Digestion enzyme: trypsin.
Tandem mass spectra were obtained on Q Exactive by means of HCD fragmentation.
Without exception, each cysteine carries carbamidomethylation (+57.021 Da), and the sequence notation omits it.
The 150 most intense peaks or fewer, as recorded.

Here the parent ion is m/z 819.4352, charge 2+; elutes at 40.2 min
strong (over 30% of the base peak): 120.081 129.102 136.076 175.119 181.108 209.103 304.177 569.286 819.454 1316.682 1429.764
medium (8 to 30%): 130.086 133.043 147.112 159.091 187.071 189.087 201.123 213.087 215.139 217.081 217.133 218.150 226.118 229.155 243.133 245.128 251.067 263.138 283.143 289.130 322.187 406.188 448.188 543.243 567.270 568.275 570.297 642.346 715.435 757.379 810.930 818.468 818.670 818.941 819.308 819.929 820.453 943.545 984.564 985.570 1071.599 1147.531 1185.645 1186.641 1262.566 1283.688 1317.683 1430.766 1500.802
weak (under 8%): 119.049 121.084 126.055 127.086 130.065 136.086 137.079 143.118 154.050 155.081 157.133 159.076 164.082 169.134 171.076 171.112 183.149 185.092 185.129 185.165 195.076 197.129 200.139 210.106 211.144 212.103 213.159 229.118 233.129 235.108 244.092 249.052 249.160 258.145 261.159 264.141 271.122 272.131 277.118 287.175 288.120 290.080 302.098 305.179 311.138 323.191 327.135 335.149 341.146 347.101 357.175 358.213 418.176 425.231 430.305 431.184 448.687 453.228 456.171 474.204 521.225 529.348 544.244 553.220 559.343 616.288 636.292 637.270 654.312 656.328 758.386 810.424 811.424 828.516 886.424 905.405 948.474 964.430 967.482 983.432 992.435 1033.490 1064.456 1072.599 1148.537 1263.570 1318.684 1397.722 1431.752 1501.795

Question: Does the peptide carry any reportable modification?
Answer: Nope.

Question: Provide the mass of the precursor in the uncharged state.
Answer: From (m/z − 1.00728) × 2 we get 1636.856 Da.

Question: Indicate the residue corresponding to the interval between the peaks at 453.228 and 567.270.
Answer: The match is asparagine (N): gap 114.042, residue mass 114.043.

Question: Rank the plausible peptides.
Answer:
- HAIMNSPQMVAALVR, probability 99%

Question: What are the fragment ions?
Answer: 175.119: y1, 181.108: a2, 209.103: b2, 210.106: b2+i, 304.177: b3-H2O, 305.179: b3-H2O+i, 322.187: b3, 323.191: b3+i, 425.231: a4, 453.228: b4, 529.348: y5, 567.270: b5, 636.292: b6-H2O, 637.270: b6-NH3, 810.424: precursor-H2O²⁺, 810.930: precursor-H2O²⁺+i, 984.564: y9, 985.570: y9+i, 992.435: b9-H2O, 1071.599: y10, 1072.599: y10+i, 1185.645: y11, 1186.641: y11+i, 1316.682: y12, 1317.683: y12+i, 1318.684: y12+2i, 1429.764: y13, 1430.766: y13+i, 1500.802: y14, 1501.795: y14+i